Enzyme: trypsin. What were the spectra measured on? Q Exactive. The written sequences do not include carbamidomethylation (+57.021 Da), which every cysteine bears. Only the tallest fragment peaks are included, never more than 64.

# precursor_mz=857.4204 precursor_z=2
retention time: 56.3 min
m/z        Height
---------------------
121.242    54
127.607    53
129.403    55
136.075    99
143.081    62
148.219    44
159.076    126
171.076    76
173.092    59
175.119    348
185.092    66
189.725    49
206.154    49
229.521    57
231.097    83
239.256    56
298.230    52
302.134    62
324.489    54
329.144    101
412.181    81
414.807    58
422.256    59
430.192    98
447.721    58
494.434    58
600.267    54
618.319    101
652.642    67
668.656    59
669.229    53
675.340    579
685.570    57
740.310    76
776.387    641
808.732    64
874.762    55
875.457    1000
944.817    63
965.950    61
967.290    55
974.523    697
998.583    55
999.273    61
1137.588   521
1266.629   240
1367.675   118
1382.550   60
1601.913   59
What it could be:
1. ASSTTEYVVTGTLNDR	0.99
Modified residues: none; Molecular formula: C71H116N20O29; Precursor error: +2.6 ppm; Matched intensity: 71%; Bond coverage: 10 of 15
Identified fragments:
- Imm-Y, 136.075
- b2, 159.076
- y1, 175.119
- internal-TE, 231.097
- b4-18, 329.144
- b5-18, 430.192
- y5, 618.319
- y6, 675.340
- b7, 740.310
- y7, 776.387
- y8, 875.457
- y9, 974.523
- y10, 1137.588
- y11, 1266.629
- y12, 1367.675